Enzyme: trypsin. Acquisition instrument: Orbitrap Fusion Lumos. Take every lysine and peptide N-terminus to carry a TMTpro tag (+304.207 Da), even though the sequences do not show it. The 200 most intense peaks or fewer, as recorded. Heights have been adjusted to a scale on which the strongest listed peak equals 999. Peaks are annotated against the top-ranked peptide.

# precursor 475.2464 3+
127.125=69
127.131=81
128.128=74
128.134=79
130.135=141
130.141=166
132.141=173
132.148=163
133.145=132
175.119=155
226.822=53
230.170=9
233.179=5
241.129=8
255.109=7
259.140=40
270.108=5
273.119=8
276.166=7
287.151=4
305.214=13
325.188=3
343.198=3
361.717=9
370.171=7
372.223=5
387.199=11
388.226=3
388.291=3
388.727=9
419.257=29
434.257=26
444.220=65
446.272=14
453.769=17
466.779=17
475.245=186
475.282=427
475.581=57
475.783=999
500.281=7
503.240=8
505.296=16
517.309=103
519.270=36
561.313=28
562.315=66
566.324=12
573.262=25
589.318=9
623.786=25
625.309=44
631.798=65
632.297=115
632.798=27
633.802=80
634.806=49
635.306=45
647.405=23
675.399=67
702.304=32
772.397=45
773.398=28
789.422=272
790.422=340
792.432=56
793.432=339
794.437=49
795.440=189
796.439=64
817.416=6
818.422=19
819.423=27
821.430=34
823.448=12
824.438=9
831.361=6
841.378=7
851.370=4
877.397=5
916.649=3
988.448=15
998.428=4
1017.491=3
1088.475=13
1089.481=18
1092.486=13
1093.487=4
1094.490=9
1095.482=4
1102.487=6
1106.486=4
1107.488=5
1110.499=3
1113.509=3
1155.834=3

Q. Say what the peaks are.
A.
127.125 → reporter ion
127.131 → reporter ion
128.128 → reporter ion
128.134 → reporter ion
130.135 → reporter ion
130.141 → reporter ion
132.141 → reporter ion
132.148 → reporter ion
133.145 → reporter ion
175.119 → y1
273.119 → y2-NH3
305.214 → cleaved tag
361.717 → b3²⁺
370.171 → y3-NH3
387.199 → y3
419.257 → b1
444.220 → y4
475.245 → precursor³⁺
475.581 → precursor³⁺+i
503.240 → y8²⁺
519.270 → b6²⁺
566.324 → b2
573.262 → y5
625.309 → b8²⁺
702.304 → y6
841.378 → y7-NH3
988.448 → y8-NH3

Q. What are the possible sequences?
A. {"NFREEGPDR": "firm"}

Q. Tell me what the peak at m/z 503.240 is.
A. Ion: y8²⁺. m/z: 503.240. Corresponds to the last 8 residues (FREEGPDR), charge 2+.

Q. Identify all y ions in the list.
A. y1, y3, y4, y5, y6 and y8.

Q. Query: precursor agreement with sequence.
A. Since the calculated m/z is 475.2465, the error works out to -0.2 ppm.

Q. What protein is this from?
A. Ribonuclease R (vacB, Q6MQN7), residues 710 to 718.